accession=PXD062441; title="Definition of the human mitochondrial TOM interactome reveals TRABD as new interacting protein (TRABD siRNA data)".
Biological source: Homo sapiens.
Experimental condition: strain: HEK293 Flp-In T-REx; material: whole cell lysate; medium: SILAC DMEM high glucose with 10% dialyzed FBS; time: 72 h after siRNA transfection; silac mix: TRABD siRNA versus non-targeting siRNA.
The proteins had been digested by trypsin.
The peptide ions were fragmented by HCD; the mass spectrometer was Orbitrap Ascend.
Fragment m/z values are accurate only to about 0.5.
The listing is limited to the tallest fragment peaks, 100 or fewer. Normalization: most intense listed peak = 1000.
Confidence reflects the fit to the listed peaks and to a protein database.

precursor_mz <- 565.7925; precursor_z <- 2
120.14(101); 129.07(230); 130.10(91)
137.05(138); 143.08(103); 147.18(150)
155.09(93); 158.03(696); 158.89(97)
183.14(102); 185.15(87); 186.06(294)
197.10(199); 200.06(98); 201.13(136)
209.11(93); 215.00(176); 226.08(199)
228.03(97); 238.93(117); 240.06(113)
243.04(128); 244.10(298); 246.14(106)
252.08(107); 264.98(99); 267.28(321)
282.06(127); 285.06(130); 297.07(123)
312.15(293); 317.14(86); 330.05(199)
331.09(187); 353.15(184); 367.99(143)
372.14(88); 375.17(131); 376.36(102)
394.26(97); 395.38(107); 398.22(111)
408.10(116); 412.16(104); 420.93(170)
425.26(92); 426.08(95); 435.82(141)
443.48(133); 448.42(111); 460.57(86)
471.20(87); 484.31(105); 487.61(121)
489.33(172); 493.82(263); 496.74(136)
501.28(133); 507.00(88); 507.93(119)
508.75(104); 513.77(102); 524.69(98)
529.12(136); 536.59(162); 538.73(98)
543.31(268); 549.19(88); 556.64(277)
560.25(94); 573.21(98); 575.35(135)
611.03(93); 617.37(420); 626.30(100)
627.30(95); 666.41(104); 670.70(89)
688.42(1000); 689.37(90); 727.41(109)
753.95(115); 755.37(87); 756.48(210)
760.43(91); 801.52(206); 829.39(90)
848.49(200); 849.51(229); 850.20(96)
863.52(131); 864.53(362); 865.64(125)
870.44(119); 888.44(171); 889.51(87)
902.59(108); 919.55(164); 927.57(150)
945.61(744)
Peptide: [+57.0215]-GAGSIAGASASPK [85%]
PTMs: carbamidomethylation on the N-terminus
Mass error: -2.0 ppm
Bonds covered: 9 of 12
From protein: Desmoplakin (DSP, P15924)
Order not shown by the fragments: G1-A2, S9-S11
Fragment ions: 129.07 [y1-H2O] | 147.18 [y1] | 158.03 [a2] | 186.06 [b2] | 243.04 [b3] | 244.10 [y2] | 312.15 [b4-H2O] | 330.05 [b4] | 425.26 [b5-H2O] | 489.33 [y5] | 560.25 [y6] | 617.37 [y7] | 688.42 [y8] | 689.37 [y8 iso1] | 801.52 [y9] | 888.44 [y10] | 889.51 [y10 iso1] | 945.61 [y11]